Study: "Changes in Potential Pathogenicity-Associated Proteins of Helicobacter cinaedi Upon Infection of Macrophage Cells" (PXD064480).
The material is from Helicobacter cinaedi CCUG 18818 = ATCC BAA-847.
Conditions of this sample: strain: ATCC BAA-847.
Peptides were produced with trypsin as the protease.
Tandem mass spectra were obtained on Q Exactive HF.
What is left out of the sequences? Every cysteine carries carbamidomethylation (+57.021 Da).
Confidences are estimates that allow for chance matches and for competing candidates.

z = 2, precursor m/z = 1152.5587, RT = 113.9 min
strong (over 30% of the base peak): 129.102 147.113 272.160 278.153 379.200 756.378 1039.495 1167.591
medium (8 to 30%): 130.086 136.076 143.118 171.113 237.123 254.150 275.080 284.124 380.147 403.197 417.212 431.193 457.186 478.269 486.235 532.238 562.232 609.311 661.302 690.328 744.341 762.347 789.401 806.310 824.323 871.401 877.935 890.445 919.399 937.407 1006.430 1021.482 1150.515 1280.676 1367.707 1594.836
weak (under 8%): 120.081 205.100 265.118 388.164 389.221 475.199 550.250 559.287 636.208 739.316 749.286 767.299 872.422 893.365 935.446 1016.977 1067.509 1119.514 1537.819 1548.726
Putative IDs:
#1 GLTYDCGGLSLKPADFMVTMK [99%]
Mods: only the fixed ones | Chemical formula: C101H162N24O31S3 | Theoretical neutral mass: 2303.1000 Da | Cleavages seen: 18 of 20 | Protein: Probable cytosol aminopeptidase (pepA, A0ABN0BAT5) | Position in protein: 235-255 | Protein's organism: Helicobacter cinaedi | Measured neutral mass: 2303.103 Da | Residues the ladder does not order: G1-L2, P13-A14
Assigned peaks: 120.081 [imm F] | 129.102 [y(1)-H2O] | 130.086 [y(1)-NH3] | 136.076 [imm Y] | 143.118 [a(2)] | 147.113 [y(1)] | 171.113 [b(2)] | 237.123 [internal TY-CO] | 254.150 [b(3)-H2O] | 265.118 [internal TY] | 272.160 [b(3)] | 275.080 [internal CGG] | 278.153 [y(2)] | 284.124 [internal PAD] | 379.200 [y(3)] | 380.147 [internal TYD] | 388.164 [internal CGGL] | 417.212 [b(4)-H2O] | 431.193 [internal PADF] | 478.269 [y(4)] | 532.238 [b(5)-H2O] | 550.250 [b(5)] | 562.232 [internal PADFM] | 609.311 [y(5)] | 661.302 [internal PADFMV] | 749.286 [b(7)-H2O] | 756.378 [y(6)] | 767.299 [b(7)] | 789.401 [y(15)-NH3++] | 806.310 [b(8)-H2O] | 824.323 [b(8)] | 871.401 [y(7)] | 877.935 [y(16)++] | 919.399 [b(9)-H2O] | 935.446 [y(17)++] | 937.407 [b(9)] | 1006.430 [b(10)-H2O] | 1016.977 [y(18)++] | 1021.482 [y(9)-H2O] | 1039.495 [y(9)] | 1067.509 [y(19)++] | 1119.514 [b(11)-H2O] | 1167.591 [y(10)] | 1280.676 [y(11)] | 1367.707 [y(12)] | 1537.819 [y(14)] | 1548.726 [b(15)] | 1594.836 [y(15)]